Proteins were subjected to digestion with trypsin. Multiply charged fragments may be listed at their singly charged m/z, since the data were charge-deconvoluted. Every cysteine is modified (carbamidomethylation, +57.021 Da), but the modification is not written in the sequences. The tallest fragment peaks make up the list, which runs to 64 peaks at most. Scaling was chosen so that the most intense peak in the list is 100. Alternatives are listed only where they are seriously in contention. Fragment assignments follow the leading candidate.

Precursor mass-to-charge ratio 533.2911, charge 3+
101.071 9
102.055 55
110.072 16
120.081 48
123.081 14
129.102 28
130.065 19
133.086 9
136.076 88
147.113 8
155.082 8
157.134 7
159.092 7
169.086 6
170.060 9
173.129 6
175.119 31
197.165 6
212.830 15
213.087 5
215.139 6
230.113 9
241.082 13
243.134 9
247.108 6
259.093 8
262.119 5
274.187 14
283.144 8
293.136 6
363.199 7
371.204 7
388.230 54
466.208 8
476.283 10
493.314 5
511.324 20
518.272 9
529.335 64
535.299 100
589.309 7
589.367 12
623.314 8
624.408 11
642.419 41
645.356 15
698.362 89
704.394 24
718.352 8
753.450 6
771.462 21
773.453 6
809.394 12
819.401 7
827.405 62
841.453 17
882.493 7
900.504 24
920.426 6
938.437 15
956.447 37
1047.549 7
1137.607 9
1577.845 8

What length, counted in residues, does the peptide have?
13 residues in total.

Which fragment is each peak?
175.119: y1 | 274.187: y2 | 388.230: y3 | 535.299: y4 | 698.362: y5 | 827.405: y6 | 956.447: y7 | 529.335: b5 | 642.419: b6 | 771.462: b7 | 900.504: b8 | 371.204: y3-NH3 | 518.272: y4-NH3 | 809.394: y6-H2O | 938.437: y7-H2O | 511.324: b5-H2O | 624.408: b6-H2O | 753.450: b7-H2O | 882.493: b8-H2O | 215.139: int LE-CO | 241.082: int EE-H2O | 243.134: int LE | 259.093: int EE | 262.119: int FN | 102.055: imm E | 120.081: imm F | 136.076: imm Y

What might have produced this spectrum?
- KTVSLLEEYFNVR | very high, 99%

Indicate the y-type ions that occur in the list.
y1, y2, y3, y4, y5, y6 and y7.

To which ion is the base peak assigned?
Peak at m/z 535.299, assigned y4: the last 4 residues (FNVR), charge 1+.